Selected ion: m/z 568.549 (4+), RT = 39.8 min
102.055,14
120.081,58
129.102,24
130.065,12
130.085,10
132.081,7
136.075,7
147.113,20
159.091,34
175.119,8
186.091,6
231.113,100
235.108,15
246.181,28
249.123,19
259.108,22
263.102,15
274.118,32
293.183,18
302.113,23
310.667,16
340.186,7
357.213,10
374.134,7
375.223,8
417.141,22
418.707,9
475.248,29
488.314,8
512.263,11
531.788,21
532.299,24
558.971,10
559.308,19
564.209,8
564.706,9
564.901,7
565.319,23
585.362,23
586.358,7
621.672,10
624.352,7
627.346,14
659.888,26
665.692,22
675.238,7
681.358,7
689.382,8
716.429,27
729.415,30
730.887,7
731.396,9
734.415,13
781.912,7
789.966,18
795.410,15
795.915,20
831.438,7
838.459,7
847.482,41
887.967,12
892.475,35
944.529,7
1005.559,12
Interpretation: EFDWDFIGKKIYGSPIEVK
Estimated probability: 99%
Formula: C109H159N23O30; Monoisotopic mass: 2270.1623 Da; Intensity explained: 61%; Bond coverage: 14 of 18; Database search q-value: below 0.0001; From protein: ROK family protein (Amuc_0590, B2UPF0); Species: Akkermansia muciniphila; Neutral mass: 2270.167 Da; Order taken from the database: E1-F2, G8-K10, G13-S14
Peaks accounted for:
102.055,14 (a1)
120.081,58 (immonium F)
129.102,24 (y1-H2O)
130.065,12 (unassigned)
130.085,10 (y1-NH3)
132.081,7 (unassigned)
136.075,7 (immonium Y)
147.113,20 (y1)
159.091,34 (immonium W)
175.119,8 (unassigned)
186.091,6 (unassigned)
231.113,100 (unassigned)
235.108,15 (internal FD-CO)
246.181,28 (y2)
249.123,19 (a2)
259.108,22 (b2-H2O)
263.102,15 (internal FD)
274.118,32 (internal DW-CO)
293.183,18 (y5^2)
302.113,23 (internal DW)
310.667,16 (unassigned)
340.186,7 (internal PIE)
357.213,10 (y3-H2O)
374.134,7 (b3-H2O)
375.223,8 (y3)
417.141,22 (internal DWD)
418.707,9 (unassigned)
475.248,29 (unassigned)
488.314,8 (y4)
512.263,11 (unassigned)
531.788,21 (unassigned)
532.299,24 (unassigned)
558.971,10 (unassigned)
559.308,19 (unassigned)
564.209,8 (internal FDWD)
564.706,9 (unassigned)
564.901,7 (unassigned)
565.319,23 (y15^3)
585.362,23 (y5)
586.358,7 (unassigned)
621.672,10 (unassigned)
624.352,7 (unassigned)
627.346,14 (y16^3)
659.888,26 (y12^2)
665.692,22 (y17^3)
675.238,7 (b5-H2O)
681.358,7 (unassigned)
689.382,8 (unassigned)
716.429,27 (y13^2)
729.415,30 (y7)
730.887,7 (unassigned)
731.396,9 (unassigned)
734.415,13 (unassigned)
781.912,7 (unassigned)
789.966,18 (y14^2)
795.410,15 (unassigned)
795.915,20 (unassigned)
831.438,7 (unassigned)
838.459,7 (unassigned)
847.482,41 (y15^2)
887.967,12 (unassigned)
892.475,35 (y8)
944.529,7 (unassigned)
1005.559,12 (y9)

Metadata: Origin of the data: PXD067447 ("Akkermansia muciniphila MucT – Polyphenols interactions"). Species sampled: Akkermansia muciniphila ATCC BAA-835. Sample conditions: strain: MucT (ATCC BAA-835); material: cells; medium: basal medium; treatment: vehicle control; time: 21 h. The proteins underwent trypsin digestion. The fragmentation method was HCD, and the measurements were made on Orbitrap Exploris 480.